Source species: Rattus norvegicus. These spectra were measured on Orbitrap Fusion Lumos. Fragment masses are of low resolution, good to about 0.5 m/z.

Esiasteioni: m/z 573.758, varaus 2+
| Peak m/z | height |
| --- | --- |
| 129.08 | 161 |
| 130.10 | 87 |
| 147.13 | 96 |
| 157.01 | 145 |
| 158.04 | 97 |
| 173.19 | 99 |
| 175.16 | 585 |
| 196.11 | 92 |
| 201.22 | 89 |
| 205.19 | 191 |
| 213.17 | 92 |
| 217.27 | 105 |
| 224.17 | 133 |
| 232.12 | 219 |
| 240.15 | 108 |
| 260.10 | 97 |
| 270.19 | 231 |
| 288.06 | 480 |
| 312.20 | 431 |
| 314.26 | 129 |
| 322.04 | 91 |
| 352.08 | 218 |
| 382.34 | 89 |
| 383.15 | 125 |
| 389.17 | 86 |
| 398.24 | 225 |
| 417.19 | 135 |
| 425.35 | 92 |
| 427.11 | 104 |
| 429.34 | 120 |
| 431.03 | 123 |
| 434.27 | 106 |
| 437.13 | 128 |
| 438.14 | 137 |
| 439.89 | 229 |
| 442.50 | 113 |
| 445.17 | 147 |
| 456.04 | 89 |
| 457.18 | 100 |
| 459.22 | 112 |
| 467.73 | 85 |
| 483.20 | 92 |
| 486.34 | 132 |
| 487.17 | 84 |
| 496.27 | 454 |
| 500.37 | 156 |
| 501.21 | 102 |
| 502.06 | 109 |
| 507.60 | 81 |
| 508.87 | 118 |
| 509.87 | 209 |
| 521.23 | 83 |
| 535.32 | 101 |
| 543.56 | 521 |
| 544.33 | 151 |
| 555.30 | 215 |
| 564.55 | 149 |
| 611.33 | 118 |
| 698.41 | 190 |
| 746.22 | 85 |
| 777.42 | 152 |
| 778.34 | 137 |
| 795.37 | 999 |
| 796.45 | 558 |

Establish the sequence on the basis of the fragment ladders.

The precursor ion (m/z 573.758, charge 2+) has a neutral mass of 1145.501 Da.

y ions: C-terminus first, starting mass water plus a proton (19.018):
y1 175.16: +156.14 = R
y2 312.20: +137.04 = H
y3 383.15: +70.95 = A
y4 496.27: +113.12 = L/I
y5 611.33: +115.06 = D
y6 698.41: +87.08 = S
y7 795.37: +96.96 = P
Taking the last y ion from MH+ leaves 351.14 = a gap, not read here

In the b series, reading runs from the N-terminus and begins at a proton (1.007):
b2 205.19: +204.18 = tentatively C + T, or F + G, or G + M(+15.99), order unknown
b3 352.08: +146.89 = a gap consistent with F, or M(+15.99)

So far the sequence reads [gap 204.18][gap 146.89]PSDLAHR, with masses in place of the unread parts. Leu and Ile weigh the same, so both are written L.

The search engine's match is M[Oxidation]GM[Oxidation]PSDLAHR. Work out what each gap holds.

M[Oxidation]G weighs 204.057, for the gap of 204.18.
M[Oxidation] weighs 147.035, for the gap of 146.89.
Peptide mass: 1145.496 Da (calculated).

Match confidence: 0.99
Assignments: 175.16 [y1+] | 205.19 [b2+] | 312.20 [y2+] | 352.08 [b3+] | 383.15 [y3+] | 398.24 [y7++] | 496.27 [y4+] | 500.37 [y9++] | 611.33 [y5+] | 698.41 [y6+] | 777.42 [y7-H2O+] | 795.37 [y7+] | 796.45 [y7+ 13C]